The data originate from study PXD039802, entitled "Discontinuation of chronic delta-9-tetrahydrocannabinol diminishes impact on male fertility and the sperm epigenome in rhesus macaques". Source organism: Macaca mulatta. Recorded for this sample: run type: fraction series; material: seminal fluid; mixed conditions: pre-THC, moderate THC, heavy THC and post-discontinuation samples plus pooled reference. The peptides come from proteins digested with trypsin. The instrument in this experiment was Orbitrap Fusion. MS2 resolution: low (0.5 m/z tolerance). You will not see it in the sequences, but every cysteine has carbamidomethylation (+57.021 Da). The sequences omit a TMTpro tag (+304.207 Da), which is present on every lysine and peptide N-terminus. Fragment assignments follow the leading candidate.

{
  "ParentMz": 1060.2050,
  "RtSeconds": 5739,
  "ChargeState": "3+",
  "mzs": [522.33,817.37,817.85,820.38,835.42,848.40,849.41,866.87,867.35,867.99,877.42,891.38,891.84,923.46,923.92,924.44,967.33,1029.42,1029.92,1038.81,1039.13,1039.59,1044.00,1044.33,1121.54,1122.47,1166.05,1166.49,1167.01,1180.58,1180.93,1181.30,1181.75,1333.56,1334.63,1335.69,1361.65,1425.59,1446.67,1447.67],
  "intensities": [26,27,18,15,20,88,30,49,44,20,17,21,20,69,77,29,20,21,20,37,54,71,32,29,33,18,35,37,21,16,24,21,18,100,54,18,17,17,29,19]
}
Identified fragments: 522.33 y2 | 848.40 y5 | 1121.54 y8 | 1333.56 y10 | 1446.67 y11 | 877.42 y14++ | 1180.58 y19++ | 820.38 b4 | 1425.59 b9 | 817.37 b11++ | 866.87 b12++ | 923.92 b13++ | 1029.42 b15++ | 1166.49 b18++ | 849.41 y5 iso1 | 1122.47 y8 iso1 | 1334.63 y10 iso1 | 1447.67 y11 iso1
Ranking:
* WLSEPM(+15.99)FVDAHVIPDGTDPNDAK (probable, 90%)
PTMs: oxidation on M6; Calculated monoisotopic mass: 3177.5938 Da; Precursor error: -0.2 ppm; Intensity explained: 50%; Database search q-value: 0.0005; Protein: Semaphorin-3C (SEMA3C, F7HNG1); Location: 217-239; Residues whose order the peaks leave open: W1-E4, P5-D9, A10-H11, P14-D15, G16-D18, P19-D21, A22-K23